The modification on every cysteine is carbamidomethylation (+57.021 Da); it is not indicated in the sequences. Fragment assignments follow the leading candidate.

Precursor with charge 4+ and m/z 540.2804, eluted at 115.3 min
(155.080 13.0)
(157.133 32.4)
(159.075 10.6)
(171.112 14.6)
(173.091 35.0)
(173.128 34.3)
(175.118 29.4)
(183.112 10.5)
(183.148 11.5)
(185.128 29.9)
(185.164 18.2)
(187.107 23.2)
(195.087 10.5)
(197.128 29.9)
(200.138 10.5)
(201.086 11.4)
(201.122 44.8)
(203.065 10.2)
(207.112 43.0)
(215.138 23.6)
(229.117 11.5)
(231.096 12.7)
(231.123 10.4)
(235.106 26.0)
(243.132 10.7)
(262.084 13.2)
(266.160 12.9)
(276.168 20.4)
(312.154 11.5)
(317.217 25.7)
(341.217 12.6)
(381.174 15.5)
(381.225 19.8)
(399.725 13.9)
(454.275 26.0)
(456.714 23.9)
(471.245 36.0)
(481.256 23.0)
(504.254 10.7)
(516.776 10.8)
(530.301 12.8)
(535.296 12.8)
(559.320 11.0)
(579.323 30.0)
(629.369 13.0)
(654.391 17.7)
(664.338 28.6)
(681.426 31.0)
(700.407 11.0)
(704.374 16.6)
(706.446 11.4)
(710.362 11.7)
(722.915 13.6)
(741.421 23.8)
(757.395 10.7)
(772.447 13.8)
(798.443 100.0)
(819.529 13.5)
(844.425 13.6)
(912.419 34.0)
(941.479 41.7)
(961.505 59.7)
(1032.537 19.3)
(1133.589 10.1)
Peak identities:
ion	m/z
y3 +GLK	317.22
y4 +H	454.28
y6 +SI	654.39
y7 +S	741.42
y8 +G	798.44
y8(2+)	399.73
y9 +Y	961.51
y9(2+)	481.26
y10 +A	1032.54
y10(2+)	516.78
y11 +T	1133.59
b2 +KH	266.16
b5 +EAL	579.32
b6 +M	710.36
b8 +SD	912.42
b8(2+)	456.71
b9-H2O(2+)	504.25
Rank 1: KHEALMSDLTAYGSSIHGLK - confident, 99%
Mods: none | Elemental formula: C94H152N26O30S | Calculated mass: 2157.0888 Da | Explained intensity: 33% | Cleavages seen: 12 of 19 | Protein: Spectrin alpha chain, non-erythrocytic 1 (SPTAN1, A0A671Y1K4) | Protein's organism: Sparus aurata | Order not fixed by the main ion series: K1-H2, E3-L5, S7-D8, S15-I16, G18-K20

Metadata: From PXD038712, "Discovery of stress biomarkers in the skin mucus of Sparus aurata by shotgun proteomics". The sample originates from Sparus aurata. Proteolysis was carried out with trypsin. The spectra were recorded on Q Exactive.